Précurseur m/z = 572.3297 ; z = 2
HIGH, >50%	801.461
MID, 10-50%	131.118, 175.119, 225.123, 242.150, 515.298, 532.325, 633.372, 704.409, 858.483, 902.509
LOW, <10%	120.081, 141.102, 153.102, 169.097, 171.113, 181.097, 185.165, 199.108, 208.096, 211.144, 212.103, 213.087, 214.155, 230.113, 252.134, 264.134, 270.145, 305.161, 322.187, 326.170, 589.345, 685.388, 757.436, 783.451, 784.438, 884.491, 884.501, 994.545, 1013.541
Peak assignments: 120.081: imm. F, 141.102: internal PA-CO, 169.097: internal PA, 171.113: internal TP-CO, 175.119: y1, 181.097: internal TP-H2O, 199.108: internal TP, 211.144: internal PL, 212.103: internal QT-H2O, 214.155: a2, 225.123: b2-NH3, 230.113: internal QT, 242.150: b2, 252.134: internal TPA-H2O, 270.145: internal TPA, 305.161: y2-NH3, 322.187: y2, 326.170: b3-NH3, 515.298: y4-NH3, 532.325: y4, 633.372: y5, 704.409: y6, 783.451: y7-H2O, 784.438: y7-NH3, 801.461: y7, 884.501: y8-H2O, 902.509: y8, 1013.541: y9-NH3
Call: LQTPATPLFR
Confidence in the match: 0.99
PTMs: none; Chemical formula: C53H86N14O14; Bond coverage: 7 of 9; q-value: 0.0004

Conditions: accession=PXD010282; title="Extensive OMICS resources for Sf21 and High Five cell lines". The study's record names Spodoptera frugiperda and Trichoplusia ni. Experimental condition: strain: Sf21; material: cells; extract: tryptic peptides, high pH reversed-phase prefractionated; method: MaxQuant Andromeda peak list, HCD FTMS. Protease: trypsin. The software merged each recognised isotope cluster into one peak at charge 1.